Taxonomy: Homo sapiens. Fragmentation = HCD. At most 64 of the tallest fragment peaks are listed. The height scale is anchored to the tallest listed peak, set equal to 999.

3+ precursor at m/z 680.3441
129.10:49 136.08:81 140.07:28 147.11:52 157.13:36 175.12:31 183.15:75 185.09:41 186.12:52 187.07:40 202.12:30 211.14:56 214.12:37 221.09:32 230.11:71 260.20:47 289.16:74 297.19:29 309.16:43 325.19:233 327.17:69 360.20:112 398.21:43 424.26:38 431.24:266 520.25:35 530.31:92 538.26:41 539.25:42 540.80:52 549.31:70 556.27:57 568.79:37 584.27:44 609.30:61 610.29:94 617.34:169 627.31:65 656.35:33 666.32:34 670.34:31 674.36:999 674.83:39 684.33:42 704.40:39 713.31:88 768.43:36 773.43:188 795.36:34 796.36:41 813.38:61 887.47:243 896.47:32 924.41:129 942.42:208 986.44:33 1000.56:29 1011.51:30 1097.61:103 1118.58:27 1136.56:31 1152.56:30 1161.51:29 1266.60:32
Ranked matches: {"QTPTQAGEEPLNVGSVAAGGR": 0.99}
Modified residues: none | Monoisotopic mass: 2038.0079 Da | Precursor mass error: +1.2 ppm | Intensity explained: 82% | Backbone bonds with an ion: 17 of 20 | Protein match: Histidine--tRNA ligase, mitochondrial (HARS2, P49590) | Observed mass: 2038.010 Da | Residues whose order the peaks leave open: Q1-T2, T4-Q5
Fragment ions:
mz,ion
175.12,y1+
183.15,int PL-CO
186.12,int NV-CO
187.07,int GE
202.12,a2+
211.14,int PL
214.12,int NV
230.11,b2+
289.16,y3+
309.16,b3-H2O+
325.19,int PLN
327.17,b3+
360.20,y4+
398.21,int PTQA
424.26,int PLNV
431.24,y5+
530.31,y6+
538.26,b5-H2O+
539.25,b5-NH3+
540.80,y12-NH3++
549.31,y12++
556.27,b5+
584.27,int PTQAGE
609.30,b6-H2O+
610.29,b6-NH3+
617.34,y7+
627.31,b6+
656.35,y8-H2O+
666.32,b7-H2O+
674.36,y8+
684.33,b7+
773.43,y9+
795.36,b8-H2O+
813.38,b8+
887.47,y10+
924.41,b9-H2O+
942.42,b9+
1000.56,y11+
1097.61,y12+
1152.56,b11+
1266.60,b12+